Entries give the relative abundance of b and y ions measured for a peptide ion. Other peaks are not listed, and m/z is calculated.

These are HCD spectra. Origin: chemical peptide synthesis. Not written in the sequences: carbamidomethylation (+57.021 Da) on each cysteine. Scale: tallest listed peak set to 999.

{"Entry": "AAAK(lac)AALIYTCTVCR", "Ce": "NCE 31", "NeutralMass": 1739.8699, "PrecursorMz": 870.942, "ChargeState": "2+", "ms2": [[143.081, 268, "b(2)"], [175.119, 999, "y(1)"], [214.119, 228, "b(3)"], [414.235, 503, "b(4)"], [473.274, 100, "b(9) 2+"], [485.272, 457, "b(5)"], [535.266, 27, "y(4)"], [556.309, 288, "b(6)"], [664.328, 45, "y(11) 2+"], [669.393, 484, "b(7)"], [764.387, 30, "y(12) 2+"], [782.477, 70, "b(8)"], [835.424, 126, "y(14) 2+"], [959.407, 193, "y(7)"], [1256.613, 122, "y(10)"], [1406.735, 22, "b(13)"], [1669.840, 17, "y(14)"]]}

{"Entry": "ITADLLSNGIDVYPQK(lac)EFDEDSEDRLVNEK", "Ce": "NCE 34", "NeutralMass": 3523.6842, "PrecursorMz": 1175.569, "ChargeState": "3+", "ms2": [[147.113, 235, "y(1)"], [215.139, 371, "b(2)"], [390.198, 320, "y(3)"], [401.203, 999, "b(4)"], [489.267, 141, "y(4)"], [514.287, 477, "b(5)"], [667.315, 157, "y(11) 2+"], [758.452, 263, "y(6)"], [798.363, 206, "y(13) 2+"], [1026.971, 150, "y(16) 2+"], [1075.498, 756, "y(17) 2+"], [1089.553, 606, "y(9)"], [1157.030, 221, "y(18) 2+"], [1204.580, 202, "y(10)"], [1206.564, 160, "y(19) 2+"], [1333.623, 334, "y(11)"], [1448.650, 160, "y(12)"], [1449.667, 251, "y(24) 2+"], [1595.718, 201, "y(13)"]]}

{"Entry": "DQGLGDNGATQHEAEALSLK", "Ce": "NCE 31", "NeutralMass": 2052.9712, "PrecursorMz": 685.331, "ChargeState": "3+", "ms2": [[147.113, 691, "y(1)"], [244.093, 999, "b(2)"], [260.197, 151, "y(2)"], [301.114, 877, "b(3)"], [347.229, 284, "y(3)"], [460.313, 47, "y(4)"], [471.220, 31, "b(5)"], [499.269, 9, "y(9) 2+"], [531.350, 82, "y(5)"], [586.247, 11, "b(6)"], [613.822, 105, "y(11) 2+"], [649.341, 242, "y(12) 2+"], [677.852, 199, "y(13) 2+"], [731.430, 117, "y(7)"], [734.873, 276, "y(14) 2+"], [762.321, 41, "b(15) 2+"], [792.387, 60, "y(15) 2+"], [820.897, 298, "y(16) 2+"], [860.472, 59, "y(8)"], [877.439, 85, "y(17) 2+"], [905.950, 411, "y(18) 2+"], [997.531, 137, "y(9)"], [1125.590, 56, "y(10)"], [1226.638, 193, "y(11)"], [1354.696, 17, "y(13)"], [1583.766, 6, "y(15)"]]}

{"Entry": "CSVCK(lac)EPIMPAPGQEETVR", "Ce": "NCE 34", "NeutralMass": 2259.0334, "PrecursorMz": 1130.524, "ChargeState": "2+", "ms2": [[175.119, 168, "y(1)"], [915.453, 253, "y(8)"], [986.490, 53, "y(9)"], [1083.543, 862, "y(10)"], [1214.583, 309, "y(11)"], [1424.720, 999, "y(13)"], [1553.763, 96, "y(14)"], [1753.879, 80, "y(15)"]]}

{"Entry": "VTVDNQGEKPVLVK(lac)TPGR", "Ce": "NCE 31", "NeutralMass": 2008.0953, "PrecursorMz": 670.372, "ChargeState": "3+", "ms2": [[165.100, 6, "y(3) 2+"], [175.119, 264, "y(1)"], [201.123, 999, "b(2)"], [215.624, 24, "y(4) 2+"], [232.140, 59, "y(2)"], [300.192, 111, "b(3)"], [315.682, 21, "y(5) 2+"], [329.193, 300, "y(3)"], [365.216, 101, "y(6) 2+"], [415.219, 111, "b(4)"], [421.758, 22, "y(7) 2+"], [430.241, 278, "y(4)"], [519.819, 85, "y(9) 2+"], [529.262, 39, "b(5)"], [534.770, 11, "b(10) 2+"], [583.866, 76, "y(10) 2+"], [630.357, 296, "y(5)"], [640.846, 3, "b(12) 2+"], [648.388, 19, "y(11) 2+"], [657.320, 22, "b(6)"], [676.898, 39, "y(12) 2+"], [714.342, 15, "b(7)"], [729.425, 191, "y(6)"], [740.928, 40, "y(13) 2+"], [790.438, 10, "b(14) 2+"], [797.949, 227, "y(14) 2+"], [842.509, 235, "y(7)"], [843.384, 25, "b(8)"], [855.463, 363, "y(15) 2+"], [889.488, 54, "b(16) 2+"], [904.997, 384, "y(16) 2+"], [941.578, 41, "y(8)"], [955.521, 167, "y(17) 2+"], [971.479, 18, "b(9)"], [1038.631, 353, "y(9)"], [1068.532, 17, "b(10)"], [1166.726, 49, "y(10)"], [1167.600, 8, "b(11)"], [1280.684, 5, "b(12)"], [1295.768, 10, "y(11)"], [1352.790, 19, "y(12)"], [1379.753, 3, "b(13)"]]}